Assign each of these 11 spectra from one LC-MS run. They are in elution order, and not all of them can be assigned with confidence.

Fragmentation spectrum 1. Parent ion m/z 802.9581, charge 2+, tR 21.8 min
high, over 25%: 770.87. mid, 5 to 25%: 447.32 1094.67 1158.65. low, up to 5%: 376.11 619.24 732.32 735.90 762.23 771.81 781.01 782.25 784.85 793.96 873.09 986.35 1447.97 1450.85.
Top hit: [TMT6plex]-PNTAM[Oxidation]LLGDAK[TMT6plex] [90%]
Monoisotopic mass: 1603.9009 Da
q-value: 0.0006
Protein: NAD(P) transhydrogenase, mitochondrial (Nnt, Q61941)
Organism: Mus musculus
Neutral mass: 1603.902 Da
Order taken from the database: P1-L7, G8-D9
Peak annotations: 376.11 (y1), 447.32 (y2), 619.24 (y4), 793.96 (p-H2O^2), 986.35 (b7), 1158.65 (b9)

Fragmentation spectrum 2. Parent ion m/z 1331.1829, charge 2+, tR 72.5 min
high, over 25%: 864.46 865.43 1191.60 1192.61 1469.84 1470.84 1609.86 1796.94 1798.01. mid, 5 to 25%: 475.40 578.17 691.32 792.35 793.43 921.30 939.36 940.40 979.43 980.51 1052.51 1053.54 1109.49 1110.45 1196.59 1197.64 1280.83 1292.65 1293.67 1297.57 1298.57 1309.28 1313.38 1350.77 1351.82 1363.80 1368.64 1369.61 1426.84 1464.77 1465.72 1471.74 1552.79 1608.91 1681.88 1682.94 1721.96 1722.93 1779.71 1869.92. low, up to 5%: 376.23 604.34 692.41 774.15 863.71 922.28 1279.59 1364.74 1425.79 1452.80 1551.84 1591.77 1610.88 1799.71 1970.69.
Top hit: [TMT6plex]-SC[Carbamidomethyl]TLTFLGSTATPDDPYEVK[TMT6plex] as its M+1 isotope [99%]
Monoisotopic mass: 2659.3457 Da
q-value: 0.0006
Protein: N-acyl-aromatic-L-amino acid amidohydrolase (carboxylate-forming) (Acy3, Q91XE4)
Organism: Mus musculus
Neutral mass: 2660.351 Da (M+1 peak)
Order taken from the database: S1-T3, P13-D14, P16-Y17
Peak annotations: 376.23 (y1), 475.40 (y2), 578.17 (b3), 604.34 (y3), 691.32 (b4), 692.41 (b4 isotope), 792.35 (b5), 793.43 (b5 isotope), 864.46 (y5), 865.43 (y5 isotope), 921.30 (b6-H2O), 922.28 (b6-H2O isotope), 939.36 (b6), 940.40 (b6 isotope), 979.43 (y6), 980.51 (y6 isotope), 1052.51 (b7), 1053.54 (b7 isotope), 1109.49 (b8), 1191.60 (y8), 1192.61 (y8 isotope), 1196.59 (b9), 1279.59 (b10-H2O), 1292.65 (y9), 1297.57 (b10), 1350.77 (b11-H2O), 1363.80 (y10), 1364.74 (y10 isotope), 1368.64 (b11), 1464.77 (y11), 1469.84 (b12), 1551.84 (y12), 1591.77 (y13-NH3), 1608.91 (y13), 1681.88 (b14), 1721.96 (y14), 1796.94 (b15)

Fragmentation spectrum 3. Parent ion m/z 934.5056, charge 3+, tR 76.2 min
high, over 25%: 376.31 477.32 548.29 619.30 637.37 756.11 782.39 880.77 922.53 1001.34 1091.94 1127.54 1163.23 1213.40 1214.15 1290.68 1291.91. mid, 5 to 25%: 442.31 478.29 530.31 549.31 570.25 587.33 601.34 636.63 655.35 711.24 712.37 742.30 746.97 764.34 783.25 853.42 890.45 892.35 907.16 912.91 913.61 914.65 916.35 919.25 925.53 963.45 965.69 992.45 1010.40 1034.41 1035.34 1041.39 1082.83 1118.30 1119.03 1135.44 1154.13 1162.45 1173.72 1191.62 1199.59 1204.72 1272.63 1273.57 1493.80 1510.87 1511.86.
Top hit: [TMT6plex]-LVNVSSM[Oxidation]GGTVPLQMTSAYAATK[TMT6plex] as its M+1 isotope [95%]
Monoisotopic mass: 2799.4916 Da
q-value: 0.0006
Protein: Estradiol 17-beta-dehydrogenase 2 (Hsd17b2, P51658)
Organism: Mus musculus
Neutral mass: 2800.495 Da (M+1 peak)
Order taken from the database: L1-V2, N3-V4, S5-M7, G8-T10, P12-M15, T16-S17
Peak annotations: 376.31 (y1), 442.31 (b2), 477.32 (y2), 478.29 (y2 isotope), 530.31 (y3-H2O), 548.29 (y3), 549.31 (y3 isotope), 601.34 (y4-H2O), 619.30 (y4), 655.35 (b4), 756.11 (y12^2), 782.39 (y5), 783.25 (y5 isotope), 853.42 (y6), 880.77 (b15^2), 912.91 (y16^2), 965.69 (b17-H2O^2), 1001.34 (b18-H2O^2), 1010.40 (b18^2), 1041.39 (y8), 1082.83 (b19-H2O^2), 1091.94 (b19^2), 1118.30 (b20-H2O^2), 1127.54 (b20^2), 1162.45 (b21^2), 1191.62 (b10), 1213.40 (b22^2), 1272.63 (b11-H2O), 1290.68 (b11), 1510.87 (y12)

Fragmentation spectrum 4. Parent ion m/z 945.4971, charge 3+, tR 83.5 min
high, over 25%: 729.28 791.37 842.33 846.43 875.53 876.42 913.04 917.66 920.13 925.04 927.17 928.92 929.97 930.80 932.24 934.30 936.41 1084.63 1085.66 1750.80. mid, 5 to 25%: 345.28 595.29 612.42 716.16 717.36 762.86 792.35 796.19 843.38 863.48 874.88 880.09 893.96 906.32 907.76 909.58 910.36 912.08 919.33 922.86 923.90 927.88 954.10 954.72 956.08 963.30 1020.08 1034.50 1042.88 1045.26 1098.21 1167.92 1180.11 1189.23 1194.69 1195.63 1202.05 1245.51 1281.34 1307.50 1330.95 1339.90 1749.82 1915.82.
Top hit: [TMT6plex]-MAPTVILEPAGGC[Carbamidomethyl]LC[Carbamidomethyl]DQPVHIAVR as its M+1 isotope [99%]
Monoisotopic mass: 2832.4652 Da
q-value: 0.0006
Protein: Acyl-coenzyme A thioesterase 3 (Acot3, Q9QYR7)
Organism: Mus musculus
Neutral mass: 2833.469 Da (M+1 peak)
Order taken from the database: M1-A2, P3-V5, L7-E8, P9-G11, G12-C13, P18-V19, H20-I21, A22-R24
Peak annotations: 345.28 (y3), 595.29 (y5), 729.28 (b5), 762.86 (y13^2), 791.37 (y7), 792.35 (y7 isotope), 842.33 (b6), 843.38 (b6 isotope), 875.53 (y16^2), 919.33 (y8), 1034.50 (y9), 1084.63 (b8), 1085.66 (b8 isotope), 1194.69 (y10), 1202.05 (y22^2), 1245.51 (b21^2), 1307.50 (y11), 1749.82 (y16)

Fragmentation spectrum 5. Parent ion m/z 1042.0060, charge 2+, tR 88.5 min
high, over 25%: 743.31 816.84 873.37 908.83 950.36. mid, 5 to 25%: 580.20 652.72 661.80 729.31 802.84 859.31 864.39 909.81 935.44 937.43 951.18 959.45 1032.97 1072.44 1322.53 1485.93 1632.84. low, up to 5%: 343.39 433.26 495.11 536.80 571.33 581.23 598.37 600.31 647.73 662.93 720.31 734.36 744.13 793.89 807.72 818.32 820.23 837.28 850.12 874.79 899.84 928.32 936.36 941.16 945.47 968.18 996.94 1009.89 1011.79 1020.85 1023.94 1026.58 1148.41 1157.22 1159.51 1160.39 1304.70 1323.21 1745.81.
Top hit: [TMT6plex]-LQEGYDHSYYFIATF [99%]
Monoisotopic mass: 2081.9937 Da
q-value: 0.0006
Protein: S-formylglutathione hydrolase (Esd, Q9R0P3)
Organism: Mus musculus
Neutral mass: 2081.997 Da
Order taken from the database: L1-Y5
Peak annotations: 536.80 (b7^2), 652.72 (b9-H2O^2), 661.80 (b9^2), 743.31 (b10^2 or y6-H2O), 816.84 (b11^2), 820.23 (b5), 873.37 (b12^2), 908.83 (b13^2), 935.44 (b6), 936.36 (b6 isotope), 959.45 (b14^2), 1032.97 (p-H2O^2), 1072.44 (b7), 1148.41 (y9), 1159.51 (b8), 1160.39 (b8 isotope), 1304.70 (b9-H2O), 1322.53 (b9), 1485.93 (b10), 1632.84 (b11), 1745.81 (b12)

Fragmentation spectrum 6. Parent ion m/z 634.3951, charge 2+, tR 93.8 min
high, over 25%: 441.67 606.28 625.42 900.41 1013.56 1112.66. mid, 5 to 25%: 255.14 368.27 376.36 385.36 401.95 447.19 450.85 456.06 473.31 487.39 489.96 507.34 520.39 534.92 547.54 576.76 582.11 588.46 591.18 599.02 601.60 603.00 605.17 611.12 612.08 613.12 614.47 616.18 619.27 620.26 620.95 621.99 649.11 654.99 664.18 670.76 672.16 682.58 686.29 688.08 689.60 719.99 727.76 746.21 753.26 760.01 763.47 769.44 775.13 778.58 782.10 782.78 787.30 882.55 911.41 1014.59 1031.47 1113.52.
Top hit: [TMT6plex]-TLLETLLVH [98%]
Monoisotopic mass: 1266.7750 Da
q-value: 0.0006
Protein: Protocadherin 1 (Pcdh1, F7BJK1)
Organism: Mus musculus
Neutral mass: 1266.776 Da
Order taken from the database: T1-E4
Peak annotations: 255.14 (y2), 368.27 (y3), 625.42 (p-H2O^2), 686.29 (b4), 769.44 (b5-H2O), 787.30 (b5), 882.55 (b6-H2O), 900.41 (b6), 1013.56 (b7), 1014.59 (b7 isotope), 1112.66 (b8), 1113.52 (b8 isotope)

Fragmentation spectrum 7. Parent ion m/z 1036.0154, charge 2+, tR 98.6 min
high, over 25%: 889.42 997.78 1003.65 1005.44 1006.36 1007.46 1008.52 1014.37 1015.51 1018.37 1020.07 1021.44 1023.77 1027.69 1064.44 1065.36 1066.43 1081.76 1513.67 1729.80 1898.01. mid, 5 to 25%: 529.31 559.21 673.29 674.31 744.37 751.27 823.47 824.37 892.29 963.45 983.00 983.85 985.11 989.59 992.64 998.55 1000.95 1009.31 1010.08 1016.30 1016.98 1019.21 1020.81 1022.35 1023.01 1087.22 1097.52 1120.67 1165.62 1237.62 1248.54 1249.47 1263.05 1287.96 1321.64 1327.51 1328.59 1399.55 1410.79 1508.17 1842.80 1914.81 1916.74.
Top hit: [TMT6plex]-LSENAFDLEAMSMLNR as its M+1 isotope [60%]
Neutral mass: 2070.016 Da (M+1 peak)
Peak annotations: 559.21 (b3), 673.29 (b4), 744.37 (b5), 751.27 (y6), 989.59 (b7-NH3), 1006.36 (b7), 1064.44 (y9), 1248.54 (b9), 1249.47 (b9 isotope)

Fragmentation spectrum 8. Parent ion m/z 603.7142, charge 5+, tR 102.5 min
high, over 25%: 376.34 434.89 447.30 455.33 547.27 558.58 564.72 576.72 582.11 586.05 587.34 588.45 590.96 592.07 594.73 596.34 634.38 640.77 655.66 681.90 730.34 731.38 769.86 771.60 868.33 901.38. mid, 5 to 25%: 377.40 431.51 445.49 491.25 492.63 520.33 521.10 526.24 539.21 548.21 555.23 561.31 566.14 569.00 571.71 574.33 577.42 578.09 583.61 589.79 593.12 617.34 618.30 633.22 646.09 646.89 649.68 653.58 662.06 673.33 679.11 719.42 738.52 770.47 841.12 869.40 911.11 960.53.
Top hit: [TMT6plex]-M[Oxidation]EIVDHALHALTDEVIIPHSGWER as its M+1 isotope [99%]
Monoisotopic mass: 3012.5330 Da
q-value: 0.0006
Neutral mass: 3013.535 Da (M+1 peak)
Order taken from the database: M1-L8, H9-A10, D13-E14, G21-R24
Peak annotations: 434.89 (y7^2), 547.27 (y4), 578.09 (b8^2), 617.34 (y5-NH3), 634.38 (y5), 681.90 (b10^2), 719.42 (y12^2), 738.52 (b11^2), 769.86 (y13^2), 771.60 (y6), 868.33 (y7), 869.40 (y7 isotope), 911.11 (b14^2), 960.53 (b15^2)

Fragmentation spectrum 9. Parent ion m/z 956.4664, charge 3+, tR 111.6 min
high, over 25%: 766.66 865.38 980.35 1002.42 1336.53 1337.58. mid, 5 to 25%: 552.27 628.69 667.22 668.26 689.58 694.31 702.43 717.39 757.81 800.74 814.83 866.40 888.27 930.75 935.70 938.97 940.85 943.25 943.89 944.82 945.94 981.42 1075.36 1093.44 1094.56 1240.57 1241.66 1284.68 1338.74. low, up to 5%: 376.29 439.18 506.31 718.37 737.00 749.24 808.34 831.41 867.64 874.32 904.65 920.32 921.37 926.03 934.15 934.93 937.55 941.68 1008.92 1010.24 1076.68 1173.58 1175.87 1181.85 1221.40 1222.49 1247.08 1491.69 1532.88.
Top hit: [TMT6plex]-EFPNPEMFDPGHFLN[Deamidated]GNGNFK[TMT6plex] [95%]
Monoisotopic mass: 2866.3790 Da
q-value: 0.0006
Protein: Cytochrome P450 2C29 (Cyp2c29, Q64458)
Organism: Mus musculus
Neutral mass: 2866.377 Da
Order taken from the database: E1-E6, M7-F8, P10-G11, G18-F20
Peak annotations: 376.29 (y1), 689.58 (y10^2), 694.31 (y4), 717.39 (b4 or b10^2), 757.81 (y12-NH3^2 or y12-H2O^2), 766.66 (y12^2), 808.34 (y5), 814.83 (b12^2 or y13-H2O^2), 865.38 (y6), 866.40 (y6 isotope), 888.27 (b13^2 or y14-H2O^2), 943.25 (b6), 944.82 (b14^2), 980.35 (y7), 981.42 (y7 isotope), 1002.42 (b15^2), 1093.44 (y8), 1221.40 (b8), 1222.49 (y9-H2O), 1240.57 (y9), 1336.53 (b9)

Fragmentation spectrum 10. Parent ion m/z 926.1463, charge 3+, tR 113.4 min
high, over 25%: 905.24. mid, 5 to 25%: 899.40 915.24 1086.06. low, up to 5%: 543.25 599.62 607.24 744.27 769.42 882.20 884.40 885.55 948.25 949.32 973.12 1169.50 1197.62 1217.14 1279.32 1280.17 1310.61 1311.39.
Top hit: unassigned
Neutral mass: 2775.417 Da

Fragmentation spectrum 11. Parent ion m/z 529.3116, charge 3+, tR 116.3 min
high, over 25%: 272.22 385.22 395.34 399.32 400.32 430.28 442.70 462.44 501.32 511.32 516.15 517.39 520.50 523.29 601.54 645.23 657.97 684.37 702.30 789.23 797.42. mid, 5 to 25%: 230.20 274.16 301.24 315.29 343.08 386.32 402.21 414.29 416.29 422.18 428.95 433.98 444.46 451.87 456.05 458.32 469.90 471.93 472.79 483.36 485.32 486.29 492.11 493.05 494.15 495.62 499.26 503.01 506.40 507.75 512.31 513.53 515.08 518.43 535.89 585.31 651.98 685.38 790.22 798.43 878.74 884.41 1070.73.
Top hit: [TMT6plex]-LLEVLSGEMLPR [99%]
Monoisotopic mass: 1584.9112 Da
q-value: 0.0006
Protein: Spectrin beta chain, erythrocytic (Sptb, P15508)
Organism: Mus musculus
Neutral mass: 1584.913 Da
Order taken from the database: P11-R12
Peak annotations: 272.22 (y2), 315.29 (a1), 343.08 (b1), 385.22 (y3), 386.32 (y3 isotope), 395.34 (y7^2), 433.98 (b6-H2O^2), 442.70 (b6^2), 451.87 (y8^2), 456.05 (b2), 462.44 (b7-H2O^2), 499.26 (y4-NH3), 501.32 (y9^2), 516.15 (y4), 523.29 (p-H2O^3), 535.89 (b8^2), 585.31 (b3), 601.54 (b9^2), 645.23 (y5), 657.97 (b10^2), 684.37 (b4), 685.38 (b4 isotope), 702.30 (y6), 789.23 (y7), 790.22 (y7 isotope), 797.42 (b5), 798.43 (b5 isotope), 884.41 (b6), 1070.73 (b8)

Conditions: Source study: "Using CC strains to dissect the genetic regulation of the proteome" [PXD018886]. In terms of species, the sample is from Mus musculus. Liver proteomes from male and female mice of 58 Collaborative Cross inbred strains were profiled to study genetic and sex regulation of protein abundance and map protein QTLs. Samples were multiplexed in twelve TMT11plex sets with a pooled reference channel, each fractionated before LC-MS/MS. Experimental condition: material: liver; strain: Collaborative Cross inbred strains (mixed); mixed: 10 Collaborative Cross mice of both sexes plus pooled reference channel. The protein sample was treated with trypsin for digestion. Mass spectrometer: Orbitrap Fusion Lumos. Fragmentation method: CID. Low-resolution MS/MS; allow 0.5 m/z on fragment masses.